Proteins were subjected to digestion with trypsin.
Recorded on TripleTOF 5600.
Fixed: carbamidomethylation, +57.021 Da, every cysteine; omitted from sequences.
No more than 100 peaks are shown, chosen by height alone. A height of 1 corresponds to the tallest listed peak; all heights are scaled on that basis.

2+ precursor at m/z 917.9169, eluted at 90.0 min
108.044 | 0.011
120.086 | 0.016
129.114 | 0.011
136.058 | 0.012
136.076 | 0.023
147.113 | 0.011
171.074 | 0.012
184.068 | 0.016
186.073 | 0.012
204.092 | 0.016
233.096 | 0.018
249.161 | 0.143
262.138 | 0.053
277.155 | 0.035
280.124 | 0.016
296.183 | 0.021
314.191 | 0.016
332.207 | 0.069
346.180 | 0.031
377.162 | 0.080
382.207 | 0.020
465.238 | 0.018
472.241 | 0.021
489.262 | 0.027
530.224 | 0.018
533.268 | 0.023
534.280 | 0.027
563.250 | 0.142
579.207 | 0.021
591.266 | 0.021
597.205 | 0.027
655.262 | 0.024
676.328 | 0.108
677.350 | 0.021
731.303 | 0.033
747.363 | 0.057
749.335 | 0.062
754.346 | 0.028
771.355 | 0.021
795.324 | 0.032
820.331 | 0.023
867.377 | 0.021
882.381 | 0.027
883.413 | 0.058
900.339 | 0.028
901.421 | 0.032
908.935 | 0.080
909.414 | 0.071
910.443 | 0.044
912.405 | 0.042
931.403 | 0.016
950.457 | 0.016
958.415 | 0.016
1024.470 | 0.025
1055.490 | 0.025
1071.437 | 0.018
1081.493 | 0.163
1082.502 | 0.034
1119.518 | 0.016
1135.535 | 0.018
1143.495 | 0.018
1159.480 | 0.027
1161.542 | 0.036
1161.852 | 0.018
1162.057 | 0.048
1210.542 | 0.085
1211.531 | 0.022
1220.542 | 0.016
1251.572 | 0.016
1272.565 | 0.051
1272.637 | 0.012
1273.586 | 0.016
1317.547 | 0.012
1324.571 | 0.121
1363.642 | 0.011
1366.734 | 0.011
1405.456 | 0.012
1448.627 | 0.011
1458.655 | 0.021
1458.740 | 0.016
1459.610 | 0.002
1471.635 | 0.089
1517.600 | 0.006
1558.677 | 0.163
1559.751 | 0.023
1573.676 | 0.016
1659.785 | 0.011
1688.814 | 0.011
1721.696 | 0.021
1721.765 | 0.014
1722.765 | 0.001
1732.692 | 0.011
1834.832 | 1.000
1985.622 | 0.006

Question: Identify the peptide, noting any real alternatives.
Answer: IYSFNEGNYALWDDK
Certainty: firm, 99%

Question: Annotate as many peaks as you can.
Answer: 136.076 = Imm-Y, 147.113 = y1, 249.161 = a2, 262.138 = y2, 277.155 = b2, 346.180 = b3-H2O, 377.162 = y3, 530.224 = int LWDD, 563.250 = y4, 676.328 = y5, 747.363 = y6, 754.346 = b6, 909.414 = prec-NH3^2, 910.443 = y7, 1024.470 = y8, 1071.437 = b9-NH3, 1081.493 = y9, 1082.502 = y9 13C, 1159.480 = b10, 1210.542 = y10, 1272.565 = b11, 1324.571 = y11, 1458.655 = b12, 1471.635 = y12, 1558.677 = y13, 1573.676 = b13, 1721.765 = y14, 1722.765 = y14 13C, 1834.832 = prec

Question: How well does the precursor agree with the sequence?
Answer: The calculated m/z is 917.9178, so the error is -0.9 ppm.

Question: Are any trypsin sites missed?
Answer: No missed cleavages.

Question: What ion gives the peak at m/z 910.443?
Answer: The signal at m/z 910.443 corresponds to y7, namely the last 7 residues (YALWDDK), charge 1+.

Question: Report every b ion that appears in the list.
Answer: b2, b6, b10, b11, b12 and b13.